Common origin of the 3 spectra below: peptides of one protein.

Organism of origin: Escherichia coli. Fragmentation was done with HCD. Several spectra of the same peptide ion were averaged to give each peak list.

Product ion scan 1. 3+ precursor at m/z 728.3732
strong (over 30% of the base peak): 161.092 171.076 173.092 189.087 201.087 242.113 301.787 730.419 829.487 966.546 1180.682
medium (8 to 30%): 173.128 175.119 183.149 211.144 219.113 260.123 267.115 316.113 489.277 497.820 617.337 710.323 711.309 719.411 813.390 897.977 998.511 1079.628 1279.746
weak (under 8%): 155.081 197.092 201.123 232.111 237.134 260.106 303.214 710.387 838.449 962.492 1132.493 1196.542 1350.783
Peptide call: STAEDNQSAVTIHVLQGERK
Conf.: 99%
Other candidates: none found
Fragment matches:
b2-H2O	171.076
b3-H2O	242.113
y8	966.546
b2	189.087
y6	730.419
a2	161.092
int. AE	201.087
y7	829.487
int. TA	173.092
y10	1180.682
y11	1279.746
y4	489.277
y5	617.337
y16++	897.977
y9	1079.628
int. VT-CO	173.128
int. AED	316.113
b3	260.123
y13++	719.411
y2	303.214
y12	1350.783
y17++	962.492
int. VT	201.123
int. TA-H2O	155.081
int. HV	237.134

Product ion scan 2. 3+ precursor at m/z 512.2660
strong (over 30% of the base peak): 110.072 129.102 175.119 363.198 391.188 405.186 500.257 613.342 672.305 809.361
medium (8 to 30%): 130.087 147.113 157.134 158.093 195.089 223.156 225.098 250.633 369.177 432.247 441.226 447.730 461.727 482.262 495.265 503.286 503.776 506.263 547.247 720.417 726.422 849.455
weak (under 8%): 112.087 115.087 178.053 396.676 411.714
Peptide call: TRNQGDHLLHSTR
Conf.: 99%
Other candidates: none found
Fragment matches:
imm(H)	110.072
b7++	405.186
y1	175.119
b4	500.257
y5	613.342
b6	672.305
y3	363.198
b7	809.361
b4++	250.633
b8++	461.727
y6	726.422
y7++	432.247
prec-H2O+++	506.263
int. HS	225.098
y1-NH3	158.093
b7-NH3++	396.676
imm(R-NH3)	112.087

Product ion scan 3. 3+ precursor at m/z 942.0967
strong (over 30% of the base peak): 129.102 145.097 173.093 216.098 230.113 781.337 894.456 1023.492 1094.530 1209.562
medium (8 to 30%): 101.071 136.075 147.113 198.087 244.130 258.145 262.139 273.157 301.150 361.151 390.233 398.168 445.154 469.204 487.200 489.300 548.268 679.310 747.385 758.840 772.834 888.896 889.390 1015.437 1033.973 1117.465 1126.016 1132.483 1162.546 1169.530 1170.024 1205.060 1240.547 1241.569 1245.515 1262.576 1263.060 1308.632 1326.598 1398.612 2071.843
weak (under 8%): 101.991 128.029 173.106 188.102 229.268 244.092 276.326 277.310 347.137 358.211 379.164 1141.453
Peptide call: TAGADASANNAKDDDVVDAEFEEVKDK
Conf.: 99%
Other candidates: none found
Fragment matches:
a2	145.097
b2	173.093
y9	1094.530
y7	894.456
y10	1209.562
b3	230.113
y8	1023.492
y1-H2O	129.102
y21++ isotope	1170.024
y11	1308.632
y22++	1205.060
y25++	1326.598
y21++	1169.530
y23++	1262.576
y3	390.233
y20++	1126.016
y2	262.139
b6-H2O	469.204
b16++	758.840
y23++ isotope	1263.060
y6	747.385
a4	273.157
b4	301.150
y4	489.300
y1	147.113
int. DDDV	445.154
y2-H2O	244.130
b5-H2O	398.168
int. GAD	244.092

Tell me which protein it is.
Chaperone protein DnaK (dnaK, P0A6Y8).

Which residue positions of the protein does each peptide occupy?
STAEDNQSAVTIHVLQGERK (427-446), TRNQGDHLLHSTR (535-547), TAGADASANNAKDDDVVDAEFEEVKDK (611-637).

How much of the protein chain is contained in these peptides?
60 of 638 residues covered (9%).